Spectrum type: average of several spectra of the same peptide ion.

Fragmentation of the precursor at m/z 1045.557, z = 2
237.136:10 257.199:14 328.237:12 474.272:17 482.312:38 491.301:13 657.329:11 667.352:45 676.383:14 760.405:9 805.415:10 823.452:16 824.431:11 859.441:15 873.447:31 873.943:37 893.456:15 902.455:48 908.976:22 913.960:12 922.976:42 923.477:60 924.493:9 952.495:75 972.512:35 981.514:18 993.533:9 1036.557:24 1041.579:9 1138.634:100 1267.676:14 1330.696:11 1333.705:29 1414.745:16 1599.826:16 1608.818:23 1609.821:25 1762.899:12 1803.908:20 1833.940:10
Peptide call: KKAYGQFEPPALYDHVVK (99%)
Mods: none
Intensity explained: 74%
Taxon: Escherichia coli
Order not shown by the fragments: G5-Q6, P10-L12, Y13-D14
Peak identities: y10 = 1138.634, b8 = 952.495, b16++ isotope = 923.477, b16++ = 922.976, y4 = 482.312, b15++ isotope = 873.943, b17++ = 972.512, b15++ = 873.447, b14 isotope = 1609.821, prec-H2O++ = 1036.557, b14 = 1608.818, y17++ = 981.514, b4-NH3 = 474.272, y12 = 1414.745, y14 = 1599.826, b7 = 823.452, b6 = 676.383, y11 = 1267.676, b2 = 257.199, b4 = 491.301, y15 = 1762.899, b3 = 328.237, int PPALYD = 657.329, y16 = 1833.940, int HV = 237.136, y6 = 760.405, a8 = 924.493, y9 = 1041.579

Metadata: Organism: Escherichia coli. For these spectra the fragmentation method was HCD.